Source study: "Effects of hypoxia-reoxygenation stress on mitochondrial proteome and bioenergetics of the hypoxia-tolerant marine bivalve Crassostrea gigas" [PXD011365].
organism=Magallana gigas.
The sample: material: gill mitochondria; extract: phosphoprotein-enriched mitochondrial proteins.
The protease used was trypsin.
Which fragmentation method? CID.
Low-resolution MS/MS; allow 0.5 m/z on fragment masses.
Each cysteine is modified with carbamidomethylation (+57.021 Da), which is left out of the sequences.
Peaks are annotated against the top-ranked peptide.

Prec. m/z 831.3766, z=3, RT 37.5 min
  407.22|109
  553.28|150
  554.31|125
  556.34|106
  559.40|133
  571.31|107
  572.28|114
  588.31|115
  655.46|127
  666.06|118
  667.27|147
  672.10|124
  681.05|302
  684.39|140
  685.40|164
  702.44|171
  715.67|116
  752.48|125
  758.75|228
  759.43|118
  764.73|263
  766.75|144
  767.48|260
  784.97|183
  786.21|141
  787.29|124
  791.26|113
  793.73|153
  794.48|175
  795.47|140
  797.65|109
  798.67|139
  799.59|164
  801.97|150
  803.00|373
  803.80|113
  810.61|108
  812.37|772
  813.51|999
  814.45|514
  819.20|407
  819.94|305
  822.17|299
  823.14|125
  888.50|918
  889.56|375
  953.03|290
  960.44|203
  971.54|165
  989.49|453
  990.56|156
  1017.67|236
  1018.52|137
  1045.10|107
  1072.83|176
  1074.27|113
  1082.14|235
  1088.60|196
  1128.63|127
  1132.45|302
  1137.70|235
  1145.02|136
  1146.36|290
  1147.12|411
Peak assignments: 588.31 -> b5, 681.05 -> y12^2+, 752.48 -> b13^2+, 791.26 -> y7, 803.00 -> b14^2+, 888.50 -> y8, 889.56 -> y8 13C, 953.03 -> y17^2+, 960.44 -> b8, 971.54 -> b17-18^2+ or y9-18, 989.49 -> y9, 990.56 -> y9 13C, 1017.67 -> y18^2+, 1082.14 -> y19^2+, 1088.60 -> b19^2+, 1132.45 -> b10, 1145.02 -> b20^2+
Hits:
#1 TVEEEKDEGDNEKTPEESEIGK (99%)
Elemental formula: C101H162N26O47
Calculated monoisotopic mass: 2491.1086 Da
Error: -0.2 ppm
Bonds covered: 10 of 21
Source protein: 5'-AMP-activated protein kinase subunit beta-1 (CGI_10016569, K1R5W2)
Position in protein: 421-442